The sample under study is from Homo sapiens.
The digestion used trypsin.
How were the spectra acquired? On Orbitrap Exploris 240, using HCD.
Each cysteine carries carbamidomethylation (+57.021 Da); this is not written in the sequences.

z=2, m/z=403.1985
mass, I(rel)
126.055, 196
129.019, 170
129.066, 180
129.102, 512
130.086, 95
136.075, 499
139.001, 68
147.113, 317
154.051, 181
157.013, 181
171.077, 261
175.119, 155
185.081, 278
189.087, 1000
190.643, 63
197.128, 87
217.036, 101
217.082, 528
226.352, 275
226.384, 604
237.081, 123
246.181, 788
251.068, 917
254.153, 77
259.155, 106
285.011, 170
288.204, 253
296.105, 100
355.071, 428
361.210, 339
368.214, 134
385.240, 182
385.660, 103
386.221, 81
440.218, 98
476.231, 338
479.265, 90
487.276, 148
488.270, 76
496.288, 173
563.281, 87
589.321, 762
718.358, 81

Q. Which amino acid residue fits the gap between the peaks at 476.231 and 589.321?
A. The two peaks differ by 113.090; this matches leucine or isoleucine (L/I), residue mass 113.084.

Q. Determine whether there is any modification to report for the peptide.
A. Affirmative: deamidation on N5.

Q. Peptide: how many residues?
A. The peptide is 7 residues long.

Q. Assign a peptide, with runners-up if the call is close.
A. SEIDN[Deamidated]VK (high, 99%)

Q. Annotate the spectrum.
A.
| m/z | ion |
|---|---|
| 189.087 | a2 |
| 246.181 | y2 |
| 589.321 | y5 |
| 217.082 | b2 |
| 129.102 | y1-H2O |
| 361.210 | y3 |
| 476.231 | y4 |
| 147.113 | y1 |
| 130.086 | y1-NH3 |
| 718.358 | y6 |

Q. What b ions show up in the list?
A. b2.

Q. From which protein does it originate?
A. Keratin, type II cytoskeletal 1 (KRT1, P04264), residues 410 to 416.